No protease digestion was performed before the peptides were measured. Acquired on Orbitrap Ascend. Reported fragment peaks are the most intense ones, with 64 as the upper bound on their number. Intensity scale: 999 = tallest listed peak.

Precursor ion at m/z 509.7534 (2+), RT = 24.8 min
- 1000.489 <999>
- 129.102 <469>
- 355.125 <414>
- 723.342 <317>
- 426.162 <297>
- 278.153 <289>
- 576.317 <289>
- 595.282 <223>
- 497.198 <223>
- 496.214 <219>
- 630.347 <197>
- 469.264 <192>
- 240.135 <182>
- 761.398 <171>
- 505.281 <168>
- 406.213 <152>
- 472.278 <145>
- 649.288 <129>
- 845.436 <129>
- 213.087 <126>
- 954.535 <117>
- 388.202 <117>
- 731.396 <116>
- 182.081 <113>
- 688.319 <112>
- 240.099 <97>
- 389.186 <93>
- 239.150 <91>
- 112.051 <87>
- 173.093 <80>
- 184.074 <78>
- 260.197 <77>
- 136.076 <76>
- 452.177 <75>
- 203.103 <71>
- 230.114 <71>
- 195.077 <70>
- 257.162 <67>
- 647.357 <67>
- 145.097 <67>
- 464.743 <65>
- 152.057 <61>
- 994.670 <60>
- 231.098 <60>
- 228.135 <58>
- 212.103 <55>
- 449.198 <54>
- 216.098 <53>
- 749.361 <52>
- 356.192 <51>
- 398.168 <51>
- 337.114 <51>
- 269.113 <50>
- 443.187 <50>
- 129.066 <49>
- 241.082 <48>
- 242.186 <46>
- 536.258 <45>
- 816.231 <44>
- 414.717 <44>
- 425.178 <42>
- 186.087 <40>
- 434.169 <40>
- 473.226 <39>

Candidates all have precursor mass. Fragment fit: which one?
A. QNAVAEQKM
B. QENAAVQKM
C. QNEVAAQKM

Candidate B. The counts of b and y ions that match are 2 for A, 7 for B and 3 for C.

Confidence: 0.99
Ions assigned: a_2 at 230.114, b_2-18 at 240.099, b_2-17 at 241.082, y_2 at 278.153, b_3-17 at 355.125, internal-NAAV at 356.192, y_3-18 at 388.202, y_3-17 at 389.186, y_3 at 406.213, b_4-18 at 425.178, b_4-17 at 426.162, b_4 at 443.187, b_5-18 at 496.214, b_5-17 at 497.198, y_4 at 505.281, y_5 at 576.317, b_6-18 at 595.282, y_6 at 647.357, b_7-18 at 723.342, y_7 at 761.398